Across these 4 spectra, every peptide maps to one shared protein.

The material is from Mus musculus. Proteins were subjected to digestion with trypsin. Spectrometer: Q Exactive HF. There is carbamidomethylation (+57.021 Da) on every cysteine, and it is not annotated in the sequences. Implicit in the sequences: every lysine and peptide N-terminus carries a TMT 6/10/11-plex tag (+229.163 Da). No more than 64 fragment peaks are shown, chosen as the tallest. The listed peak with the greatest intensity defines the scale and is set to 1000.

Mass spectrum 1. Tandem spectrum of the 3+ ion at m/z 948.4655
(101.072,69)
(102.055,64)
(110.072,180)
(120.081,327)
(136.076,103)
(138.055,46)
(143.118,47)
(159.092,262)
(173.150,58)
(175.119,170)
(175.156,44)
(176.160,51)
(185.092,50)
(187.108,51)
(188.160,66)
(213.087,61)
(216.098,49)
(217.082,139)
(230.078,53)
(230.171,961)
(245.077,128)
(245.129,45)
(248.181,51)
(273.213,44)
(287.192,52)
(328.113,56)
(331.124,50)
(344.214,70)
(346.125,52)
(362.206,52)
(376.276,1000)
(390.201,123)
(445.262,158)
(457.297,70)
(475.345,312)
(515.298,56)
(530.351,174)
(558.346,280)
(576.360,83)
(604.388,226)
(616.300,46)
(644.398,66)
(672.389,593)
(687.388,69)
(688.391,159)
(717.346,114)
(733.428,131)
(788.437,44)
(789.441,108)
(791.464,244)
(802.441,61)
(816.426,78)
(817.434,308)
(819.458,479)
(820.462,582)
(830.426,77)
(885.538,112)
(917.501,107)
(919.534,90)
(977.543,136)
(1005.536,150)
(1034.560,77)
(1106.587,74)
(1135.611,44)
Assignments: y1 (376.276), y2 (475.345), y3 (604.388), y4 (733.428), y5 (820.462), y6 (919.534), y7 (1034.560), y8 (1135.611), b1 (287.192), b3 (445.262), b4 (558.346), b5 (672.389), b6 (819.458), b7 (1005.536), b8 (1106.587), a4 (530.351), a5 (644.398), a6 (791.464), a7 (977.543), internal VS (187.108), internal TN (216.098), internal TD (217.082), internal ND (230.078), internal DE (245.077), internal DET-H2O (328.113), internal TND (331.124), internal DET (346.125), imm E (102.055), imm F (120.081), imm W (159.092), cleaved tag (230.171)
Peptide call: GTGINFWTNDEDETDVSEEVK 0.99

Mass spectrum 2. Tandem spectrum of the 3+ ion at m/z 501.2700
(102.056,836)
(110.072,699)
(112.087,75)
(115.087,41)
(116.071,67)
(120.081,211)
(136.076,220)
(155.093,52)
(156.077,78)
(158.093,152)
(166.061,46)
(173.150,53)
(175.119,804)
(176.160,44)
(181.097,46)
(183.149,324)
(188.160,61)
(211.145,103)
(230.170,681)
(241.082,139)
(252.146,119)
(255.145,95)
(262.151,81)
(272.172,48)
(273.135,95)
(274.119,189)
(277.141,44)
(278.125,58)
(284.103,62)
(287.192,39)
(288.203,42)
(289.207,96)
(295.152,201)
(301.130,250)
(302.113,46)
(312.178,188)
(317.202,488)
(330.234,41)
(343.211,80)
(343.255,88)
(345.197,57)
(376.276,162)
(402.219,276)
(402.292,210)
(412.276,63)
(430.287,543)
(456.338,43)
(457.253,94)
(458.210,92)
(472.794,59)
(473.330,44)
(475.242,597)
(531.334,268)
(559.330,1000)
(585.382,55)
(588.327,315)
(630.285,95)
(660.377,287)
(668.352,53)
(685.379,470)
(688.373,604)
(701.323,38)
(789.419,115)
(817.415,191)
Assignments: y1 (175.119), y2 (312.178), y3 (475.242), y4 (588.327), y5 (685.379), b1 (317.202), b2 (430.287), b3 (559.330), b4 (688.373), b5 (817.415), y1-NH3 (158.093), y2-NH3 (295.152), y5-NH3 (668.352), b2-H2O (412.276), a1 (289.207), a2 (402.292), a3 (531.334), a4 (660.377), a5 (789.419), internal PI-CO (183.149), internal PI (211.145), internal YH-CO (273.135), internal YH (301.130), imm E (102.056), imm H (110.072), imm R-NH3 (112.087), imm Y (136.076), cleaved tag (230.170)
Peptide call: SLEEEPIYHR 0.99

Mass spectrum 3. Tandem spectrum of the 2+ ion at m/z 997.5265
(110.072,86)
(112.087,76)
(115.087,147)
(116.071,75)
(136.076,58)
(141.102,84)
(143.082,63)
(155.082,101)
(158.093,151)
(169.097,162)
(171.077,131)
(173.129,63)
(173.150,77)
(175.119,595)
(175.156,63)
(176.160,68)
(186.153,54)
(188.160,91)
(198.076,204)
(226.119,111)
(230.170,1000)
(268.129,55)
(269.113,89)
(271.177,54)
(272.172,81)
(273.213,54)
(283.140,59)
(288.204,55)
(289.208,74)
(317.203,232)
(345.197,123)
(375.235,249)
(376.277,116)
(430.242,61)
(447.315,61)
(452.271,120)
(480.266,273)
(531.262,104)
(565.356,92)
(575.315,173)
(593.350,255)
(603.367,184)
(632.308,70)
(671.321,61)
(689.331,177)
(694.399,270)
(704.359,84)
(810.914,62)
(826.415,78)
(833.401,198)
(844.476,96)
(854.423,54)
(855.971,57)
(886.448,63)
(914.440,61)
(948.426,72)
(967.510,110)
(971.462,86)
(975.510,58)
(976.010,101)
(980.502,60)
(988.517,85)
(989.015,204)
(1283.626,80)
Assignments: y1 (175.119), y2 (288.204), y3 (375.235), y5 (575.315), y6 (704.359), y7 (833.401), y8 (948.426), b1 (317.203), b2 (480.266), b3 (593.350), b4 (694.399), y1-NH3 (158.093), y2-NH3 (271.177), y11-NH3 (1283.626), a1 (289.208), a2 (452.271), a3 (565.356), precursor-H2O(2+) (988.517), precursor-NH3(2+) (989.015), imm R-NH3 (112.087), imm Y (136.076), cleaved tag (230.170)
Peptide call: SYLTPVRDEEAESLR 0.99

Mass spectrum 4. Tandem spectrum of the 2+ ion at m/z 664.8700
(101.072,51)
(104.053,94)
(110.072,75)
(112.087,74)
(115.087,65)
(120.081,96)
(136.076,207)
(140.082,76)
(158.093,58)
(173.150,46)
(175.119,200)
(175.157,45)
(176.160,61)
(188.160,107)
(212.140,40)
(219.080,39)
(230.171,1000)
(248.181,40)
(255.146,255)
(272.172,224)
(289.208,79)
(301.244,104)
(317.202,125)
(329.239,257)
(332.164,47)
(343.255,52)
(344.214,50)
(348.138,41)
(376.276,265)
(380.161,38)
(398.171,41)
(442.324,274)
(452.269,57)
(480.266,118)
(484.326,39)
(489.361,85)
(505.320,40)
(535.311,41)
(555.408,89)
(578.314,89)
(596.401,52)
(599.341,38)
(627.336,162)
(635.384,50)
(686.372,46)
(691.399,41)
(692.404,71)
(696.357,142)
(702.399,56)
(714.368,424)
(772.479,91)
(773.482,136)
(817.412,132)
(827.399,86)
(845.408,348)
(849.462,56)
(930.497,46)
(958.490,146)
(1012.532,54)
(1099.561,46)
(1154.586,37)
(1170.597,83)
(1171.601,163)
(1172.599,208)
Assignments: y1 (175.119), y2 (272.172), y4 (484.326), y6 (702.399), y7 (849.462), y8 (1012.532), b1 (317.202), b2 (480.266), b3 (627.336), b4 (714.368), b5 (845.408), b6 (958.490), y1-NH3 (158.093), y2-NH3 (255.146), b4-H2O (696.357), b5-H2O (827.399), a1 (289.208), a2 (452.269), a3 (599.341), a4 (686.372), a5 (817.412), a6 (930.497), internal SM (219.080), internal SML (332.164), internal YFS-H2O (380.161), internal YFS (398.171), imm M (104.053), imm R-NH3 (112.087), imm F (120.081), imm Y (136.076), cleaved tag (230.171)
Peptide call: SYFSMLVPR 0.99

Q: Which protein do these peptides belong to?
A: Protein phosphatase 1 regulatory subunit 12B (Ppp1r12b, Q8BG95).

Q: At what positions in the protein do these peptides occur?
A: SYFSMLVPR (491-499), SYLTPVRDEEAESLR (617-631), SLEEEPIYHR (705-714), GTGINFWTNDEDETDVSEEVK (801-821).

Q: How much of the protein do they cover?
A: covered=55; length=976 residues; coverage=6%